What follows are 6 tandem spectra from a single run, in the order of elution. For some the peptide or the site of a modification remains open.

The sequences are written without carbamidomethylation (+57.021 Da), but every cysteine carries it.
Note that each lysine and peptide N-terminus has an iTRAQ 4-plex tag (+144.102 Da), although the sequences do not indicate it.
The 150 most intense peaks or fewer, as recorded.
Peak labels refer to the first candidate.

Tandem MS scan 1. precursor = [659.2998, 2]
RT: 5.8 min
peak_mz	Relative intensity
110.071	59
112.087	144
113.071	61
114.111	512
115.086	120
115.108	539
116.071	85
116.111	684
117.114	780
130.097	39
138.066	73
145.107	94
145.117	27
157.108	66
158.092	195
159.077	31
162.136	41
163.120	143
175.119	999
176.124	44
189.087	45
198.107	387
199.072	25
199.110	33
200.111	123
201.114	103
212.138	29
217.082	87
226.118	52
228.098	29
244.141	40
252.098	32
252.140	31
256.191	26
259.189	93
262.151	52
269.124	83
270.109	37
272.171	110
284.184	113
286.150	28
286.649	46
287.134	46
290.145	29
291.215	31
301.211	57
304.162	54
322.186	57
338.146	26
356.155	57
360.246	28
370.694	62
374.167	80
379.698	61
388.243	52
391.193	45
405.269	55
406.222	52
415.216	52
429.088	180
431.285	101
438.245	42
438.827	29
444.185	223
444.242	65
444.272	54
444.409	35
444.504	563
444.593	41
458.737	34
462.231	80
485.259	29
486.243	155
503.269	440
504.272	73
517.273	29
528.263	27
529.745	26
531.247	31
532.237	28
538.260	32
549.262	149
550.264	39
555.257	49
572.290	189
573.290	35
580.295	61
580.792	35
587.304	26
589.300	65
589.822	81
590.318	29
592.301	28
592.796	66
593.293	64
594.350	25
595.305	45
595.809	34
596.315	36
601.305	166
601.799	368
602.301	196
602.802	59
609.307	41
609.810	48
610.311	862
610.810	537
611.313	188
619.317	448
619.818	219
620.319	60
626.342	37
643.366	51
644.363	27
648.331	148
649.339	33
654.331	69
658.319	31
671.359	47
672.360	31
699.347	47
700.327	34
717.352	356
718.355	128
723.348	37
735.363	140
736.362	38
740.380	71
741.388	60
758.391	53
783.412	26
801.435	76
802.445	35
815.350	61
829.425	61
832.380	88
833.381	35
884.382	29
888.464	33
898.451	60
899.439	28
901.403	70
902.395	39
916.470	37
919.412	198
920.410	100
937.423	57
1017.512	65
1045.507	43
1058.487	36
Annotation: 175.12 [y1 +R], 304.16 [y2 +E], 391.19 [y3 +S], 462.23 [y4 +A], 549.26 [y5 +S], 648.33 [y6 +V], 301.21 [b1 +R], 388.24 [b2 +S], 503.27 [b3 +D], 157.11 [y1-18], 158.09 [y1-17], 286.15 [y2-18], 287.13 [y2-17], 374.17 [y3-17], 531.25 [y5-18], 532.24 [y5-17], 717.35 [y7-98], 832.38 [y8-98], 919.41 [y9-98], 485.26 [b3-18], 486.24 [b3-17], 572.29 [b4-98], 671.36 [b5-98], 758.39 [b6-98], 379.70 [b6-98^2], 829.43 [b7-98], 415.22 [b7-98^2], 458.74 [b8-98^2], 1045.51 [b9-98], 360.25 [a2], 610.31 [precursor-98^2], 159.08 [int. SA], 189.09 [int. SE-28], 199.07 [int. SE-18], 217.08 [int. SE], 112.09 [Imm-R-17], 145.11 [cleaved tag], 114.11 [reporter ion], 115.11 [reporter ion], 116.11 [reporter ion], 117.11 [reporter ion], 176.12 [y1 13C], 504.27 [b3 13C], 550.26 [y5 13C], 573.29 [b4-98 13C], 610.81 [precursor-98^2 13C], 611.31 [precursor-98^2 13C2], 649.34 [y6 13C], 672.36 [b5-98 13C], 718.36 [y7-98 13C], 833.38 [y8-98 13C], 920.41 [y9-98 13C]
First choice: RSDS[Phospho]VSASER (99%)
Chemical formula: C45[13C]3H85N17[15N]O23P | Measured neutral mass: 1316.585 Da | Residues the ladder does not order: none

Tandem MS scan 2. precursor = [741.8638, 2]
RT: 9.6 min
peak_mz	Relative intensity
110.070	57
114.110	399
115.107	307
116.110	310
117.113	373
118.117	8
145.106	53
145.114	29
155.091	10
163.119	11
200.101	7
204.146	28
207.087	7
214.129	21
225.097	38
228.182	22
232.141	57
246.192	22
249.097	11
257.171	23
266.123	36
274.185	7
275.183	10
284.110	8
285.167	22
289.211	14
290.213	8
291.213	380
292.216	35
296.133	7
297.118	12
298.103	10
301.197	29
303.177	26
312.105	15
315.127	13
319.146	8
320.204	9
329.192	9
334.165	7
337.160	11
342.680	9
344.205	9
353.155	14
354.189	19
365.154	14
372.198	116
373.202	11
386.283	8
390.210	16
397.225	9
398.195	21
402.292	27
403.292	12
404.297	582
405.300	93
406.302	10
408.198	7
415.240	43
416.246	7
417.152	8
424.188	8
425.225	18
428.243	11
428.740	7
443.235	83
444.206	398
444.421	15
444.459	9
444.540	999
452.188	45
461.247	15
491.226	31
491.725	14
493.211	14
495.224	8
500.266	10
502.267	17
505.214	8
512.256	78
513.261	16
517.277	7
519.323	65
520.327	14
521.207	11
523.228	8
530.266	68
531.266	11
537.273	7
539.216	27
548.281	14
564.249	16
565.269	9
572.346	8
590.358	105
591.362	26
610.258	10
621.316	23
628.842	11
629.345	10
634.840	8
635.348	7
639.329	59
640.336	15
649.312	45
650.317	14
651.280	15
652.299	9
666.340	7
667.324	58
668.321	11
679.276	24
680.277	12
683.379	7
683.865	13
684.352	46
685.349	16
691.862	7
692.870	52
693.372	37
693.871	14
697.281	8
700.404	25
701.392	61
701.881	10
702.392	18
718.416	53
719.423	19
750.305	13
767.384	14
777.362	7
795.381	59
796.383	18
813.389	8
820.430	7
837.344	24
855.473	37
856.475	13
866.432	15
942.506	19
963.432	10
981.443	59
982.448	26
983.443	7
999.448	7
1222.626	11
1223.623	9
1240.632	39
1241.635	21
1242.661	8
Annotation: 291.21 [y1 +K], 404.30 [y2 +I], 519.32 [y3 +D], 590.36 [y4 +A], 718.42 [y5 +Q], 855.47 [y6 +H], 428.24 [y6^2], 232.14 [b1 +S], 303.18 [b2 +A], 390.21 [b3 +S], 461.25 [b4 +A], 274.19 [y1-17], 386.28 [y2-18], 572.35 [y4-18], 700.40 [y5-18], 701.39 [y5-17], 285.17 [b2-18], 372.20 [b3-18], 443.24 [b4-18], 530.27 [b5-98], 667.32 [b6-98], 334.17 [b6-98^2], 795.38 [b7-98], 398.20 [b7-98^2], 866.43 [b8-98], 981.44 [b9-98], 491.23 [b9-98^2], 204.15 [a1], 275.18 [a2], 692.87 [precursor-98^2], 200.10 [int. QA], 266.12 [int. HQ], 315.13 [int. QAD], 337.16 [int. HQA], 452.19 [int. HQAD], 110.07 [Imm-H], 145.11 [cleaved tag], 114.11 [reporter ion], 115.11 [reporter ion], 116.11 [reporter ion], 117.11 [reporter ion], 118.12 [reporter ion 13C], 292.22 [y1 13C], 373.20 [b3-18 13C], 405.30 [y2 13C], 406.30 [y2 13C2], 428.74 [y6^2 13C], 491.73 [b9-98^2 13C], 520.33 [y3 13C], 531.27 [b5-98 13C], 591.36 [y4 13C], 668.32 [b6-98 13C], 693.37 [precursor-98^2 13C], 693.87 [precursor-98^2 13C2], 702.39 [y5-17 13C], 719.42 [y5 13C], 796.38 [b7-98 13C], 856.48 [y6 13C], 982.45 [b9-98 13C], 983.44 [b9-98 13C2]
First choice: SASAS[Phospho]HQADIK (75%); else SAS[Phospho]ASHQADIK (25%)
Measured neutral mass: 1481.713 Da

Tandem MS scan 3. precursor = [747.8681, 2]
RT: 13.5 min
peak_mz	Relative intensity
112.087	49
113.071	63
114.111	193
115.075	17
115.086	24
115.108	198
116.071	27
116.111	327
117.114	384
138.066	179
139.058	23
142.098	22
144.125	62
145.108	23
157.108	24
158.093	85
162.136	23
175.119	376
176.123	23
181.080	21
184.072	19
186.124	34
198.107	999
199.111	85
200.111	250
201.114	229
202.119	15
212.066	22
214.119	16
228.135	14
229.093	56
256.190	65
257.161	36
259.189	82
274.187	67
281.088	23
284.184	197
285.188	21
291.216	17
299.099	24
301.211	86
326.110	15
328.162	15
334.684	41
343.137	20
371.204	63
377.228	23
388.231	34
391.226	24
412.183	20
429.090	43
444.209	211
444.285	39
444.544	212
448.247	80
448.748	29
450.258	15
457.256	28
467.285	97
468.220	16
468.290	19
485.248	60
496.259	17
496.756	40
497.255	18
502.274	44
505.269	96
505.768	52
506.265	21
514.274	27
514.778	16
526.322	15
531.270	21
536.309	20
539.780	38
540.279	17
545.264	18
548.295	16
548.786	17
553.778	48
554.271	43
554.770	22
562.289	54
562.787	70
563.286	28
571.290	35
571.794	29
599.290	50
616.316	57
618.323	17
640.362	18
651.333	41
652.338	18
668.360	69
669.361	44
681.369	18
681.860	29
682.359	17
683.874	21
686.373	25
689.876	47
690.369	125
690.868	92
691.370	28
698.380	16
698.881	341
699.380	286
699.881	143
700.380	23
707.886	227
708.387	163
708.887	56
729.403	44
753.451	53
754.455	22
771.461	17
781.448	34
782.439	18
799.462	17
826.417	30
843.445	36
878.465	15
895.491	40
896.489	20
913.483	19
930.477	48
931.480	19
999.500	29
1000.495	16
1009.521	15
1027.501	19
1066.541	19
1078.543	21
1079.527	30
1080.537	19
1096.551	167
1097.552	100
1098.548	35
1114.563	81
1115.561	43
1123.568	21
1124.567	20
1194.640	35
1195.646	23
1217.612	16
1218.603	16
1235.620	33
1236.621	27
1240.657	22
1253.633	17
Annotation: 175.12 [y1 +R], 274.19 [y2 +V], 388.23 [y3 +N], 502.27 [y4 +N], 616.32 [y5 +N], 729.40 [y6 +L], 843.45 [y7 +N], 930.48 [y8 +S], 301.21 [b1 +R], 157.11 [y1-18], 158.09 [y1-17], 257.16 [y2-17], 371.20 [y3-17], 485.25 [y4-17], 599.29 [y5-17], 826.42 [y7-17], 999.50 [y9-98], 1096.55 [y10-98], 467.29 [b3-98], 668.36 [b5-98], 334.68 [b5-98^2], 781.45 [b6-98], 391.23 [b6-98^2], 895.49 [b7-98], 448.25 [b7-98^2], 505.27 [b8-98^2], 1123.57 [b9-98], 562.29 [b9-98^2], 698.88 [precursor-98^2], 328.16 [int. NNV], 343.14 [int. NNN], 112.09 [Imm-R-17], 145.11 [cleaved tag], 114.11 [reporter ion], 115.11 [reporter ion], 116.11 [reporter ion], 117.11 [reporter ion], 176.12 [y1 13C], 448.75 [b7-98^2 13C], 468.29 [b3-98 13C], 505.77 [b8-98^2 13C], 506.27 [b8-98^2 13C2], 562.79 [b9-98^2 13C], 563.29 [b9-98^2 13C2], 669.36 [b5-98 13C], 699.38 [precursor-98^2 13C], 699.88 [precursor-98^2 13C2], 700.38 [precursor-98^2 13C3], 782.44 [b6-98 13C], 896.49 [b7-98 13C], 931.48 [y8 13C], 1000.50 [y9-98 13C], 1097.55 [y10-98 13C], 1098.55 [y10-98 13C2], 1124.57 [b9-98 13C]
First choice: RPS[Phospho]SNLNNNVR (98%)
Chemical formula: C54[13C]3H100N22[15N]O22P | Measured neutral mass: 1493.722 Da | Residues the ladder does not order: P2-S3

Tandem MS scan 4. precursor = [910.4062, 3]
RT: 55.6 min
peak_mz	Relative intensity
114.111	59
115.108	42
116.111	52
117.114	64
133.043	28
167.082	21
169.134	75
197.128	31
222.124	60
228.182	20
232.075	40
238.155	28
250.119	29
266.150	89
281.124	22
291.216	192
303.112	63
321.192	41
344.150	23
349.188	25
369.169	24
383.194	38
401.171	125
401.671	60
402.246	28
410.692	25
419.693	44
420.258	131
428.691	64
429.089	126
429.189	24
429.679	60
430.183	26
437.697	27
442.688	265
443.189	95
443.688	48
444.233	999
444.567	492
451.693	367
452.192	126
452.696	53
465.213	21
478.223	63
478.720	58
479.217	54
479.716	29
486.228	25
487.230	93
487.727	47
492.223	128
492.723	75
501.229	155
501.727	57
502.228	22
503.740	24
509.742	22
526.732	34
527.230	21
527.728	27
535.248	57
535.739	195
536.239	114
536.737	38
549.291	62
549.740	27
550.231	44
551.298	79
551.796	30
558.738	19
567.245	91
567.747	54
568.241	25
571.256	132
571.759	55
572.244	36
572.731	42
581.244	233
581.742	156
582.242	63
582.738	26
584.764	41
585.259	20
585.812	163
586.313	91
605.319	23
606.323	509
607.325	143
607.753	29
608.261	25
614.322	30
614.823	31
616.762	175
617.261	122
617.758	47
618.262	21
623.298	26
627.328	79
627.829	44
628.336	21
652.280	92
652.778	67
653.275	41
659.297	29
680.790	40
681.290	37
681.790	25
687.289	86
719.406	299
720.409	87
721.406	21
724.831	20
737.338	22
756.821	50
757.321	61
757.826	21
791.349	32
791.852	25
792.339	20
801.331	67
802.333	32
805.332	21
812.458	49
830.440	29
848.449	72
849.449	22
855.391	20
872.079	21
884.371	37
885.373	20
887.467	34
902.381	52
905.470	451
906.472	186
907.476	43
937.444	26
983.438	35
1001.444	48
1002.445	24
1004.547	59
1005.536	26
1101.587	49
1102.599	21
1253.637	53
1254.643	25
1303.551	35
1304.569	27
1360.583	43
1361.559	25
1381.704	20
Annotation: 291.22 [y1 +K], 420.26 [y2 +E], 606.32 [y4 +GE], 719.41 [y5 +I], 848.45 [y6 +E], 905.47 [y7 +G], 1004.55 [y8 +V], 1101.59 [y9 +P], 551.30 [y9^2], 550.23 [b3 +EM[Oxidation]E], 687.29 [b4 +H], 344.15 [b4^2], 801.33 [b5 +N], 401.17 [b5^2], 902.38 [b6 +T], 451.69 [b6^2], 1001.44 [b7 +V], 501.23 [b7^2], 581.24 [b8^2 +C], 616.76 [b9^2 +A], 1303.55 [b10 +A], 652.28 [b10^2], 1360.58 [b11 +G], 680.79 [b11^2], 402.25 [y2-18], 266.15 [y3-18^2], 830.44 [y6-18], 887.47 [y7-18], 444.23 [y7-18^2], 585.81 [y10-98^2], 486.23 [b3-64], 623.30 [b4-64], 737.34 [b5-64], 884.37 [b6-18], 442.69 [b6-18^2], 937.44 [b7-64], 983.44 [b7-18], 492.22 [b7-18^2], 572.24 [b8-18^2], 572.73 [b8-17^2], 607.75 [b9-18^2], 659.30 [a4], 169.13 [int. PV-28], 197.13 [int. PV], 232.08 [int. CA], 303.11 [int. CAA], 383.19 [int. PVGE], 133.04 [Imm-C(cam)], 114.11 [reporter ion], 115.11 [reporter ion], 116.11 [reporter ion], 117.11 [reporter ion], 401.67 [b5^2 13C], 443.19 [b6-18^2 13C], 443.69 [b6-18^2 13C2], 452.19 [b6^2 13C], 452.70 [b6^2 13C2], 492.72 [b7-18^2 13C], 501.73 [b7^2 13C], 502.23 [b7^2 13C2], 551.80 [y9^2 13C], 581.74 [b8^2 13C], 582.24 [b8^2 13C2], 582.74 [b8^2 13C3], 586.31 [y10-98^2 13C], 607.33 [y4 13C], 608.26 [b9-18^2 13C], 617.26 [b9^2 13C], 617.76 [b9^2 13C2], 618.26 [b9^2 13C3], 652.78 [b10^2 13C], 653.28 [b10^2 13C2], 681.29 [b11^2 13C], 681.79 [b11^2 13C2], 720.41 [y5 13C], 721.41 [y5 13C2], 802.33 [b5 13C], 849.45 [y6 13C], 885.37 [b6-18 13C], 906.47 [y7 13C], 907.48 [y7 13C2], 1002.45 [b7 13C], 1005.54 [y8 13C], 1102.60 [y9 13C], 1304.57 [b10 13C]
First choice: EM[Oxidation]EHNTVCAAGTS[Phospho]PVGEIGEEK (90%); else EM[Oxidation]EHNTVCAAGT[Phospho]SPVGEIGEEK (10%)
Chemical formula: C103[13C]6H178N29[15N]2O44PS2 | Measured neutral mass: 2728.197 Da | Residues the ladder does not order: E1-E3, T12-S13, G19-E20

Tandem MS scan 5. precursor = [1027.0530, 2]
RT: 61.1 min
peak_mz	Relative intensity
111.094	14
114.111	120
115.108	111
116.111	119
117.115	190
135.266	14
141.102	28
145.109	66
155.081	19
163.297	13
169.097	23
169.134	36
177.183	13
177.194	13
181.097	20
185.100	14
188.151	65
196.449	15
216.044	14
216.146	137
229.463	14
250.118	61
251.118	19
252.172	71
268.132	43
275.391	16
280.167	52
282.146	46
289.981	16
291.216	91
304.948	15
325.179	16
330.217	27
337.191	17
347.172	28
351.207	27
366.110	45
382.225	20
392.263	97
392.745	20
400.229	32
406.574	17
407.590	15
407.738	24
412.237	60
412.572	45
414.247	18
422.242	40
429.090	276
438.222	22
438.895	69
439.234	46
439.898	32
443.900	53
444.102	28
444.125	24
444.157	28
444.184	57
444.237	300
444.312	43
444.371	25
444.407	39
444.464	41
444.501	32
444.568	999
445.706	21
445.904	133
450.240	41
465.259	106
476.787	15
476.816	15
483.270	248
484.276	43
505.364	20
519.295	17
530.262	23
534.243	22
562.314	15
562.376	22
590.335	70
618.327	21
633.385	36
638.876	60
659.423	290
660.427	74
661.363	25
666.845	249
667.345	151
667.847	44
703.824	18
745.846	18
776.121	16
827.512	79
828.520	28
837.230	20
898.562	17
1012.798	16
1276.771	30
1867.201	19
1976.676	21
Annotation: 291.22 [y1 +K], 392.26 [y2 +T], 505.36 [y3 +L], 562.38 [y4 +G], 659.42 [y5 +P], 827.51 [y7 +PA], 898.56 [y8 +A], 590.34 [y11^2 +PSP], 1276.77 [y12 +P], 638.88 [y12^2], 216.15 [b1 +A], 400.23 [b3 +PS], 382.23 [b3-18], 483.27 [b4-98], 188.15 [a1], 282.15 [int. PPS], 337.19 [int. PAPA], 366.11 [int. PST[Phospho]], 450.24 [int. PPSPA], 145.11 [cleaved tag], 114.11 [reporter ion], 115.11 [reporter ion], 116.11 [reporter ion], 117.12 [reporter ion], 484.28 [b4-98 13C], 660.43 [y5 13C], 828.52 [y7 13C]
First choice: APST[Phospho]PVPPSPAPAPGLTK (95%)
Chemical formula: C85[13C]6H150N21[15N]2O28P | Measured neutral mass: 2052.091 Da | Residues the ladder does not order: P2-S3, T4-V6, P8-P10, P12-A13

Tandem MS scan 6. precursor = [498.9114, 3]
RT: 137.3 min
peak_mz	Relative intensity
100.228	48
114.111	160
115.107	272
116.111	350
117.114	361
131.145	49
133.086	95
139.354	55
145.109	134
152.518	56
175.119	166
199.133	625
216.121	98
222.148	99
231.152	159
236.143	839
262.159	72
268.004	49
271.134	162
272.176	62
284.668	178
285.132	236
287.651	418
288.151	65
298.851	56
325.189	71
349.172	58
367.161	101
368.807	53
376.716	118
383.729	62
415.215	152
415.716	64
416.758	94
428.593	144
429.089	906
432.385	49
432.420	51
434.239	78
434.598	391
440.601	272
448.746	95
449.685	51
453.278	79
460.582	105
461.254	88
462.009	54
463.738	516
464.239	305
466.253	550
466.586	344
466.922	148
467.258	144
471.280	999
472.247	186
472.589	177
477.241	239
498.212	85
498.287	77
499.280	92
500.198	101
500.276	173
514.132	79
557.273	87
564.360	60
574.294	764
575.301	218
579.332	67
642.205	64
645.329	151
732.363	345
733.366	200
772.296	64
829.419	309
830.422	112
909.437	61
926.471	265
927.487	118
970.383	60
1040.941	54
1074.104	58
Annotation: 175.12 [y1 +R], 477.24 [y4 +SQS], 574.29 [y5 +P], 287.65 [y5^2], 645.33 [y6 +A], 732.36 [y7 +S], 829.42 [y8 +P], 415.22 [y8^2], 926.47 [y9 +P], 463.74 [y9^2], 285.13 [b3^2 +SRT[Phospho]], 557.27 [y5-17], 909.44 [y9-17], 471.28 [b3-98], 236.14 [b3-98^2], 284.67 [b4-98^2], 376.72 [b6-98^2], 466.25 [precursor-98^3], 145.11 [cleaved tag], 114.11 [reporter ion], 115.11 [reporter ion], 116.11 [reporter ion], 117.11 [reporter ion], 288.15 [y5^2 13C], 415.72 [y8^2 13C], 464.24 [y9^2 13C], 466.59 [precursor-98^3 13C], 466.92 [precursor-98^3 13C2], 467.26 [precursor-98^3 13C3], 575.30 [y5 13C], 733.37 [y7 13C], 830.42 [y8 13C], 927.49 [y9 13C]
First choice: SRT[Phospho]PPSAPSQSR (50%); else S[Phospho]RTPPSAPSQSR (45%)
Measured neutral mass: 1493.712 Da

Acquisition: Sample: Homo sapiens. Quantitative phosphoproteomics comparing a metastatic clone of the colorectal cancer cell line HCT116 with its non-metastatic parent clone. IMAC phosphopeptide enrichment, iTRAQ labelling (metastatic 116/117, parent 114/115), SCX fractionation, reversed-phase LC-MS/MS on LTQ Orbitrap Velos with HCD or CID fragmentation. The peptides result from digestion with trypsin. These spectra were measured on LTQ Orbitrap Velos.